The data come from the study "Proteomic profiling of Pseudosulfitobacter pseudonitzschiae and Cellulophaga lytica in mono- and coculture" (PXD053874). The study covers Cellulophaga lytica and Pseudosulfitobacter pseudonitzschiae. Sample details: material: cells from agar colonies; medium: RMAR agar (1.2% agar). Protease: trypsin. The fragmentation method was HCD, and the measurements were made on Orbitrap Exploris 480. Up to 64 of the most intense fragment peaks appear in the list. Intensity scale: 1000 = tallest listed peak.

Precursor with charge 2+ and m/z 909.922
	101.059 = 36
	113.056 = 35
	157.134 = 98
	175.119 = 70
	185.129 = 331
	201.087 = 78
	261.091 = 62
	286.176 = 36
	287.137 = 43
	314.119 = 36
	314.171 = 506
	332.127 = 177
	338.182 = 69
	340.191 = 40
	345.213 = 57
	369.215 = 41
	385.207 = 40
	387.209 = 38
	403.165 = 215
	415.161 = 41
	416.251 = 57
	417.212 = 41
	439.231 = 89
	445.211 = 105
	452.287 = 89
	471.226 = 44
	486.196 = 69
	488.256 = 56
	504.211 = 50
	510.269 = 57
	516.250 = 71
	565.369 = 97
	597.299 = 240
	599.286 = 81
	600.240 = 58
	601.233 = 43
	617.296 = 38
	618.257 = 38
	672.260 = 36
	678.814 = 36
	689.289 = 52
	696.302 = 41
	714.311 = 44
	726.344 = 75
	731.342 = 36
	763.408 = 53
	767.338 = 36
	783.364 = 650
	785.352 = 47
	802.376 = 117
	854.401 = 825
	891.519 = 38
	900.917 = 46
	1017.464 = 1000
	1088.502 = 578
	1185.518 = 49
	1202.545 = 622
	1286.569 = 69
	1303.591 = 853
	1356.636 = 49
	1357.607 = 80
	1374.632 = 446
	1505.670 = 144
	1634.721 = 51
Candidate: IAEMATNAYAGESATYR - 99%
Formula: C77H119N21O28S
Calculated mass: 1817.8254 Da
Cleavages seen: 15 of 16
Species: Cellulophaga lytica
Interpreted peaks: a2 at 157.134 | y1 at 175.119 | b2 at 185.129 | int. AE at 201.087 | int. EM at 261.091 | a3 at 286.176 | int. ATN at 287.137 | int. AEM-18 at 314.119 | b3 at 314.171 | int. AEM at 332.127 | y2 at 338.182 | int. AEMA at 403.165 | y3 at 439.231 | b4 at 445.211 | a5 at 488.256 | y4 at 510.269 | b5 at 516.250 | y5 at 597.299 | b6-18 at 599.286 | b6 at 617.296 | y13-18^2 at 678.814 | b7-17 at 714.311 | y6 at 726.344 | b7 at 731.342 | y7 at 783.364 | b8-17 at 785.352 | b8 at 802.376 | y8 at 854.401 | p-18^2 at 900.917 | y9 at 1017.464 | y10 at 1088.502 | y11-17 at 1185.518 | y11 at 1202.545 | y12-17 at 1286.569 | y12 at 1303.591 | y13-17 at 1357.607 | y13 at 1374.632 | y14 at 1505.670 | y15 at 1634.721